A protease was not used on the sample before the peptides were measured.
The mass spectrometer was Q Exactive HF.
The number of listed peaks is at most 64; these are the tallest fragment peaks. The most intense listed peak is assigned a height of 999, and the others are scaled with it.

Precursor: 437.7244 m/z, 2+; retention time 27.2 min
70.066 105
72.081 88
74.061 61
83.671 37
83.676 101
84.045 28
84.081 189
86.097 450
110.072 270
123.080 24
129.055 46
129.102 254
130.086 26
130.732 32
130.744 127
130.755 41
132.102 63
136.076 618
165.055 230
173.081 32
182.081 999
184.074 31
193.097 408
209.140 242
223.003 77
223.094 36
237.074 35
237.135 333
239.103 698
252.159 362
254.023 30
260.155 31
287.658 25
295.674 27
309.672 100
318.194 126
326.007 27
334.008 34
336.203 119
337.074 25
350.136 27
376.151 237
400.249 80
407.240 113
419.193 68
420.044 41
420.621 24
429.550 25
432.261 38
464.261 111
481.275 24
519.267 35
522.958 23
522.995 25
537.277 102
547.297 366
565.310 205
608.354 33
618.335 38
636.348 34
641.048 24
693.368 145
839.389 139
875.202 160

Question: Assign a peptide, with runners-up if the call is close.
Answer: HVVAGTAGY (confident)

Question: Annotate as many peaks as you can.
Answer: 72.081 imm. V, 74.061 imm. T, 110.072 imm. H, 136.076 imm. Y, 182.081 y1+, 209.140 a2+, 237.135 b2+, 239.103 y2+, 309.672 b7-H2O++, 318.194 b3-H2O+, 336.203 b3+, 407.240 b4+, 464.261 b5+, 547.297 b6-H2O+, 565.310 b6+, 608.354 a7+, 618.335 b7-H2O+, 636.348 b7+, 693.368 b8+

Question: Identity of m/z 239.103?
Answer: m/z 239.103 is identified as y2+, representing the last 2 residues (GY), charge 1+.